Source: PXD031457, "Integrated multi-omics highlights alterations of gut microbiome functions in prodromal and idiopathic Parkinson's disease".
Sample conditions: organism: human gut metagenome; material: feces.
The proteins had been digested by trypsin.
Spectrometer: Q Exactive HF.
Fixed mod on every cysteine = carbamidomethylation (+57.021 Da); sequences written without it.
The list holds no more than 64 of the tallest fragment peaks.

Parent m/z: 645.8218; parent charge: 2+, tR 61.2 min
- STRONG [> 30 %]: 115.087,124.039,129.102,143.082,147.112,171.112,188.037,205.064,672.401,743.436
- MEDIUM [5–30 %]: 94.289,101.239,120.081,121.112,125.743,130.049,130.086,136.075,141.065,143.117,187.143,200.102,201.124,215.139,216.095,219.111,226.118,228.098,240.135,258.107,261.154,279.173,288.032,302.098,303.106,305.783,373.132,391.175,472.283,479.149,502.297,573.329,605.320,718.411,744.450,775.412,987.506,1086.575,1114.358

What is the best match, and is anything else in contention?
GM[Oxidation]VDEGLAQINK
How sure: 99%

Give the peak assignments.
205.064 is b2; 147.112 is y1; 129.102 is y1-H2O; 743.436 is y7; 261.154 is y2; 302.098 is int DEG; 130.086 is y1-NH3; 987.506 is y9; 303.106 is int DEG isotope; 141.065 is b2-CH4SO; 573.329 is y5; 240.135 is b3-CH4SO; 1086.575 is y10; 744.450 is y7 isotope; 502.297 is y4

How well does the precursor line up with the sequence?
Referenced to the computed m/z of 645.8216, the error is +0.4 ppm.

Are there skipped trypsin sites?
No missed sites.